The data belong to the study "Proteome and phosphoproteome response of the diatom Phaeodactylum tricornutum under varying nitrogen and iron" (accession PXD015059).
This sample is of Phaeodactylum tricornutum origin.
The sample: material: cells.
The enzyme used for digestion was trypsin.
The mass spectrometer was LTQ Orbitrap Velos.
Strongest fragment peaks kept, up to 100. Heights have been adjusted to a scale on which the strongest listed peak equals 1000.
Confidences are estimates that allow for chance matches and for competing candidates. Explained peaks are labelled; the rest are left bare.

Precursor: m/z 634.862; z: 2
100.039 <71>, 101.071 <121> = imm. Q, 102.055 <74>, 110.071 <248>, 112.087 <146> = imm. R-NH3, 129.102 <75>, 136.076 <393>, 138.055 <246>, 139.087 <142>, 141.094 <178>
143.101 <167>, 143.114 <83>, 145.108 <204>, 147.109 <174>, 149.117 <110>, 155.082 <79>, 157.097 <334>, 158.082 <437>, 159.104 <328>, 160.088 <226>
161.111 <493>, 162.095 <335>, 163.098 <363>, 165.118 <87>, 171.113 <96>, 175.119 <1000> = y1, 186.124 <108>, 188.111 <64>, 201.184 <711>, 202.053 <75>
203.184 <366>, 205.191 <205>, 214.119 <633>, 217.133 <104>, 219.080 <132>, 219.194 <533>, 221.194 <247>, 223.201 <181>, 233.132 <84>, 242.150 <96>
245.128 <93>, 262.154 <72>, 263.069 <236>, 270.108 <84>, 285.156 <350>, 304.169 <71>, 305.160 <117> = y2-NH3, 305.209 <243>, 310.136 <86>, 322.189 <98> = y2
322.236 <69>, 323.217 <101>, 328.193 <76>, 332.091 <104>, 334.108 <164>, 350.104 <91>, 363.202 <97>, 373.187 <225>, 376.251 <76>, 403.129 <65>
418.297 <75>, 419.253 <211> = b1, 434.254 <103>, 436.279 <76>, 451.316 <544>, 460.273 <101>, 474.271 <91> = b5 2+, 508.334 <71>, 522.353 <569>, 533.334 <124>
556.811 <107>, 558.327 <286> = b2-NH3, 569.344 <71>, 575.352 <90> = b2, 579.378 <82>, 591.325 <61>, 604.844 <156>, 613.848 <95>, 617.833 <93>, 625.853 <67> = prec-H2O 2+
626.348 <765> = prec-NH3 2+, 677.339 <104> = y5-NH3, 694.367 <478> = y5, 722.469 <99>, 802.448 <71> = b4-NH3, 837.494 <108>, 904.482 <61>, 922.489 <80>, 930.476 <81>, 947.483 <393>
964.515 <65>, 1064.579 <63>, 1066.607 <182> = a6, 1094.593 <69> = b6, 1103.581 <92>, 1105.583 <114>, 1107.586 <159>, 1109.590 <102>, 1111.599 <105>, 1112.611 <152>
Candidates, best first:
#1 [+304.2054]-NRPFQFR (prob. 80%)
Precursor neutral mass: 1267.709 Da